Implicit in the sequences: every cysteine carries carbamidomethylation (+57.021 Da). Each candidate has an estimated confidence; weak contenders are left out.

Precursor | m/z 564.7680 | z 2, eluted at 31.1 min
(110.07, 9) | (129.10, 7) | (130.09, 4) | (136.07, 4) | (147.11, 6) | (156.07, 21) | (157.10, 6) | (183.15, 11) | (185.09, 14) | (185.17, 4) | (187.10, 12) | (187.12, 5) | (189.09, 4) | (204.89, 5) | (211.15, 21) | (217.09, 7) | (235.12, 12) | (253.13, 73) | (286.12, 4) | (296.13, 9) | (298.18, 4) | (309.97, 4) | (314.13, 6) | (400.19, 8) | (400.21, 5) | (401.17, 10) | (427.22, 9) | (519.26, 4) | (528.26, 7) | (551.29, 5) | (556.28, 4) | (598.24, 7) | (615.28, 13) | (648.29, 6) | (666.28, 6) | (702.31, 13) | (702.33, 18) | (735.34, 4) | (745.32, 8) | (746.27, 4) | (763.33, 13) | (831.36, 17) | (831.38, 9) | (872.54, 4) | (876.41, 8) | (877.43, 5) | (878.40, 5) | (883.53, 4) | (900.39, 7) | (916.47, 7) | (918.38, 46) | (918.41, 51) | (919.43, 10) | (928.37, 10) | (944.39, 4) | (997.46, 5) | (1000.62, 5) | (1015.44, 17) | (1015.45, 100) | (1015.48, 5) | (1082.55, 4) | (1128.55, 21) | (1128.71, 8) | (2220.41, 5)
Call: LPSESSQFPH, probability 99%
Monoisotopic mass: 1127.5247 Da | Error: -2.9 ppm | Intensity explained: 56% | Bonds covered: 9 of 9 | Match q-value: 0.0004 | Neutral mass: 1127.521 Da | Peptide ends: one end was not made by the enzyme | Stretches of unproven order: none
Fragment assignments:
110.07,imm H
156.07,y1
157.10,int PS-CO
183.15,a2
185.09,int PS
211.15,b2
235.12,y2-H2O
253.13,y2
296.13,int PSE-H2O
298.18,b3
314.13,int PSE
400.19,y3
427.22,b4
528.26,y4
615.28,y5
702.31,y6
831.36,y7
876.41,b8
900.39,y8-H2O
918.41,y8
997.46,y9-H2O
1015.45,y9

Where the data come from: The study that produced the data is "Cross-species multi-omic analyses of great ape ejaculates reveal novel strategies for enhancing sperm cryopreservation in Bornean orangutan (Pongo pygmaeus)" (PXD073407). Species listed for the study: Pan troglodytes and Pongo pygmaeus. Conditions of this sample: material: seminal plasma. Digestion: trypsin. Measured on Orbitrap Fusion.